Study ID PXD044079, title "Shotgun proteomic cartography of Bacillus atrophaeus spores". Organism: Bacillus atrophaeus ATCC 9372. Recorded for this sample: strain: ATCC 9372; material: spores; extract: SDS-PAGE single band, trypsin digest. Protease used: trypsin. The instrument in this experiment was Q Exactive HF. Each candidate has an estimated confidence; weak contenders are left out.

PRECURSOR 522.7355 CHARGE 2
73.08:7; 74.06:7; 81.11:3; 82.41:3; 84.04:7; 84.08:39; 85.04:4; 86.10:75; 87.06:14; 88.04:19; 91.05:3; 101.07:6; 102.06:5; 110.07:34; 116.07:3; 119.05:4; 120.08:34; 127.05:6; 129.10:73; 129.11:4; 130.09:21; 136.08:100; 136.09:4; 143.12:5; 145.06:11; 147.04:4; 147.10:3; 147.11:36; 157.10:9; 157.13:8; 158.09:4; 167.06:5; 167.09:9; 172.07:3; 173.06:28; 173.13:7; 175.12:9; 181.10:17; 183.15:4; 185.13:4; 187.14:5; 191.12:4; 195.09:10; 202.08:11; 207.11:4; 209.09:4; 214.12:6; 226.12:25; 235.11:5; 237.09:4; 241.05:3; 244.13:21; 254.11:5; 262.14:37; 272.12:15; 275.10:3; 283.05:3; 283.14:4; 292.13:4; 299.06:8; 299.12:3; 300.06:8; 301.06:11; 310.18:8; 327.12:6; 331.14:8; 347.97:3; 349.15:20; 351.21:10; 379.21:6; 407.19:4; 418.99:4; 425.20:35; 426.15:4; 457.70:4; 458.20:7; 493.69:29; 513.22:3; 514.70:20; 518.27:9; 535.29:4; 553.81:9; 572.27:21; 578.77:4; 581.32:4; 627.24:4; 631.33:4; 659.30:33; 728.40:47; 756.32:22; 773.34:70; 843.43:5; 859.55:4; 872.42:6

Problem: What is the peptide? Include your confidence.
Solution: DGVNSFYDK
P(correct): 99%

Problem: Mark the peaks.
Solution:
147.11  y1
262.14  y2
425.20  y3
572.27  y4
659.30  y5
773.34  y6
872.42  y7
173.06  b2
272.12  b3
129.10  y1-H2O
130.09  y1-NH3
407.19  y3-H2O
756.32  y6-NH3
254.11  b3-H2O
88.04  a1
145.06  a2
244.13  a3
157.10  internal GV
202.08  internal NS
207.11  internal SF-CO
214.12  internal VN
235.11  internal SF
331.14  internal NSF-H2O
349.15  internal NSF
84.08  Imm-K-NH3
87.06  Imm-N
120.08  Imm-F
136.08  Imm-Y